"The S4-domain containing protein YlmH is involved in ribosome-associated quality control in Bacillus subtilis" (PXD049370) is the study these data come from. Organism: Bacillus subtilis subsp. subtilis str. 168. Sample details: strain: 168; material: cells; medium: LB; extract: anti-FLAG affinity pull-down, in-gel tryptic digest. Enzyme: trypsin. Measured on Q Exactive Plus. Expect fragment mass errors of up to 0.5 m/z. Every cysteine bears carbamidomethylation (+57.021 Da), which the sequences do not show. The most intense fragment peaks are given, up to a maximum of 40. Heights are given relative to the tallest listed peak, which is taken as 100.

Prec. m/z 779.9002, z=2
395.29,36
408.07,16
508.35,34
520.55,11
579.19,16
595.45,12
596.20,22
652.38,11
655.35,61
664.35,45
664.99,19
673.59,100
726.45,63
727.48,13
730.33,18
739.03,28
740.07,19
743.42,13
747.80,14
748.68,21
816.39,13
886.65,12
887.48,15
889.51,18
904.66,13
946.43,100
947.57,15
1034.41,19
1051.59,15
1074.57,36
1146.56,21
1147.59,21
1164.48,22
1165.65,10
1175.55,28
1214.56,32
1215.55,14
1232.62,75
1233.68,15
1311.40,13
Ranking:
1. VNIGTQGYAFIM(+15.99)TK | secure, 99%
Modifications: oxidation on M12 | Theoretical neutral mass: 1557.7861 Da | Precursor error: -0.2 ppm | Explained intensity: 71% | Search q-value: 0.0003 | Protein match: Methyl-accepting chemotaxis protein McpA (mcpA, P39214) | Neutral mass: 1557.786 Da
Labelled peaks: y3+ = 395.29 | y4+ = 508.35 | b6-H2O+ = 595.45 | b6-NH3+ = 596.20 | b7-H2O+ = 652.38 | y5+ = 655.35 | y12-H2O++ = 664.35 | y12++ = 673.59 | y6+ = 726.45 | y6+ isotope = 727.48 | y13++ = 730.33 | b8-NH3+ = 816.39 | b9-NH3+ = 887.48 | y7+ = 889.51 | y8+ = 946.43 | y8+ isotope = 947.57 | b10+ = 1051.59 | y9+ = 1074.57 | b11-H2O+ = 1146.56 | y10+ = 1175.55 | y11+ = 1232.62 | y11+ isotope = 1233.68